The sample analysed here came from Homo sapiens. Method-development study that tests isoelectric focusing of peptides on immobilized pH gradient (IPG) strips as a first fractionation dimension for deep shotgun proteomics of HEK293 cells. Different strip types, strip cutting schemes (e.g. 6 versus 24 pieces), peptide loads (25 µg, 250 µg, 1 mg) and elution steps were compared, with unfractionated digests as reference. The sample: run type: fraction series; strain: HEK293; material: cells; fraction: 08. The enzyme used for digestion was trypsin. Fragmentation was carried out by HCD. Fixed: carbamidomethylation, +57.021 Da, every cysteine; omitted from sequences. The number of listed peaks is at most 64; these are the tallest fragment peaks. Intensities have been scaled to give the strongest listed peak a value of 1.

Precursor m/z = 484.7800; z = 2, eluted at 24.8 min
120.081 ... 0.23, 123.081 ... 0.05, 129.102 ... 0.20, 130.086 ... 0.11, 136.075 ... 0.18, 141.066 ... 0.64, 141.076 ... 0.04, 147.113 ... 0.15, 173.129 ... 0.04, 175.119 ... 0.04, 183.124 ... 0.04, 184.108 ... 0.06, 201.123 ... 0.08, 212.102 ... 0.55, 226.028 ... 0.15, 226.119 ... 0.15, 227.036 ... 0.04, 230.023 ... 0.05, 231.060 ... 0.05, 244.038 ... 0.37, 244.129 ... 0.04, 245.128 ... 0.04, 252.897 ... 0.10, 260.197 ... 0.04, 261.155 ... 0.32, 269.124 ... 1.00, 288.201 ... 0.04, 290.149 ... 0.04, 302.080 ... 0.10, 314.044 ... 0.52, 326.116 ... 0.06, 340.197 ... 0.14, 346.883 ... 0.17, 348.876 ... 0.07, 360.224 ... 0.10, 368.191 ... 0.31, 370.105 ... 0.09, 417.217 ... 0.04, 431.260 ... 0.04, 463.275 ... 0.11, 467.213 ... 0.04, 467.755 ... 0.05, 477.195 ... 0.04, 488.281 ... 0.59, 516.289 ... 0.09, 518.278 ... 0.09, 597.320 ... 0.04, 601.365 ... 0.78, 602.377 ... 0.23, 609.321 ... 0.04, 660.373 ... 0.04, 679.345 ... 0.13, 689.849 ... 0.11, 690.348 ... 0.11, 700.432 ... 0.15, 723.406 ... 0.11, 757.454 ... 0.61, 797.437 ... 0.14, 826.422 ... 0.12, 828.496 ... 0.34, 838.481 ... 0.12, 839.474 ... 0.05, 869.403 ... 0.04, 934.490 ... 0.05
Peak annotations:
y1	147.113
y2	261.155
y3	360.224
y4	431.260
y5	488.281
y6	601.365
y7	700.432
y8	757.454
y9	828.496
b1	141.066
b2	212.102
b3	269.124
b4	368.191
y1-18	129.102
y1-17	130.086
y2-17	244.129
a2	184.108
a4	340.197
Candidate: (carb)-PAGVLGAVNK
Chance of being right: 0.99
Other candidates: none in contention
Mods: carbamylation on the N-terminus; Chemical formula: C42H73N13O13; Monoisotopic mass: 967.5451 Da; Error: +0.4 ppm; Bond coverage: 9 of 9; Source protein: Sister chromatid cohesion protein PDS5 homolog A (PDS5A, Q29RF7); Position in protein: 1137-1146; Precursor neutral mass: 967.545 Da